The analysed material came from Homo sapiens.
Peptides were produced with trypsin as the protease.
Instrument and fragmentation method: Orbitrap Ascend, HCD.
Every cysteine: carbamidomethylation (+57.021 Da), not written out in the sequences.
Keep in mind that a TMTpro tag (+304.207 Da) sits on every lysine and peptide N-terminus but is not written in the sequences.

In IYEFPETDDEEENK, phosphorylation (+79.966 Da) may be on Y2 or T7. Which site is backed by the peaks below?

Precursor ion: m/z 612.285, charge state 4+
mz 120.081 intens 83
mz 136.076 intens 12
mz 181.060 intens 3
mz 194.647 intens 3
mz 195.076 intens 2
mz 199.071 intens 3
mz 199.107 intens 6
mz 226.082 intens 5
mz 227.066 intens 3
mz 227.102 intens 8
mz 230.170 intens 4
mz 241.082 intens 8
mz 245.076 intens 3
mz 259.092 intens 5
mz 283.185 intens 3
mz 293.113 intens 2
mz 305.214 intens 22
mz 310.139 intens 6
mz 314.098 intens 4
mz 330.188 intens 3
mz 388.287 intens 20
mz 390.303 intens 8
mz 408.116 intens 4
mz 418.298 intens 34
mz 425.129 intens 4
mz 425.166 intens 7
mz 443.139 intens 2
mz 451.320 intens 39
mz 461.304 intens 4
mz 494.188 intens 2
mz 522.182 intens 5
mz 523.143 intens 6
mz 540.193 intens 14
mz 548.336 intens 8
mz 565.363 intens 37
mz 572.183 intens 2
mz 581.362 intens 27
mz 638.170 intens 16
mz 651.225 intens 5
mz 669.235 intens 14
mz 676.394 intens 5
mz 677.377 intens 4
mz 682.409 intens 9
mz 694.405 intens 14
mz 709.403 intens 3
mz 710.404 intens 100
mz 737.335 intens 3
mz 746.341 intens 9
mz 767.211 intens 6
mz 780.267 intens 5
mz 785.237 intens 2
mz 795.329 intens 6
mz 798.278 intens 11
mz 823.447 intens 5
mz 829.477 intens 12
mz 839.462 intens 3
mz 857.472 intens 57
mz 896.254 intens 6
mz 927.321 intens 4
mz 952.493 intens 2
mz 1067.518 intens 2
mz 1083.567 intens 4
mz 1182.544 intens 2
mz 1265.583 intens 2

A modification at T7 accounts for b2 at 581.362, b3 at 710.404 and b4 at 857.472, whereas one at Y2 does not. The peptide is IYEFPET(ph)DDEEENK, with the modification on T7.

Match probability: 0.99
Labelled peaks:
* 451.32 = y1
* 565.36 = y2
* 283.19 = y2++
* 694.41 = y3
* 823.45 = y4
* 952.49 = y5
* 1067.52 = y6
* 1182.54 = y7
* 795.33 = y10++
* 418.30 = b1
* 581.36 = b2
* 710.40 = b3
* 857.47 = b4
* 1083.57 = b6
* 548.34 = y2-NH3
* 676.39 = y3-H2O
* 677.38 = y3-NH3
* 1265.58 = y8-H3PO4
* 746.34 = y10-H3PO4++
* 839.46 = b4-H2O
* 390.30 = a1
* 682.41 = a3
* 829.48 = a4
* 199.11 = int(PE-CO)
* 227.07 = int(DE-H2O)
* 227.10 = int(PE)
* 241.08 = int(EE-H2O)
* 245.08 = int(DE)
* 259.09 = int(EE)
* 293.11 = int(YE)
* 408.12 = int(PET(ph))
* 523.14 = int(PET(ph)D)
* 638.17 = int(PET(ph)DD)
* 767.21 = int(PET(ph)DDE)
* 120.08 = immonium F
* 136.08 = immonium Y
* 305.21 = intact tag